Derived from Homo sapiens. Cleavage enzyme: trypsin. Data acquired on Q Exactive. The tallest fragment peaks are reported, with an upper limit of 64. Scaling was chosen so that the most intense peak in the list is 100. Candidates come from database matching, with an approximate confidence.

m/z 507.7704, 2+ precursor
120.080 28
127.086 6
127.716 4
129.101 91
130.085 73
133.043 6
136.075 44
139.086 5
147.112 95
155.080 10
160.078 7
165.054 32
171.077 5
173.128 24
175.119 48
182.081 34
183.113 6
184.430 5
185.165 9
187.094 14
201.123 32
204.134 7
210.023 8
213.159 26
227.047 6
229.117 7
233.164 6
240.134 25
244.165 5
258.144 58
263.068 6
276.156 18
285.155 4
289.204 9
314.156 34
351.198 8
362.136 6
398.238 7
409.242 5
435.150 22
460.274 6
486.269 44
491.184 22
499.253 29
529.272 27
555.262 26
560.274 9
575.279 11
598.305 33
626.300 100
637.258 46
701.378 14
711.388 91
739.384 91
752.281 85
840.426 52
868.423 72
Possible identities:
1. [Carbamyl]-NRPGSALEK (prob. 0.80)
2. none of these (prob. 0.20)
Assignments: 626.300 b6+, 147.112 y1+, 129.101 y1-H2O+, 711.388 a7+, 739.384 b7+, 130.085 y1-NH3+, 868.423 b8+, 258.144 y2-H2O+, 840.426 a8+, 314.156 b2+, 598.305 a6+, 499.253 p-NH3++, 555.262 b5+, 276.156 y2+, 701.378 y7+, 351.198 y7++, 460.274 y4+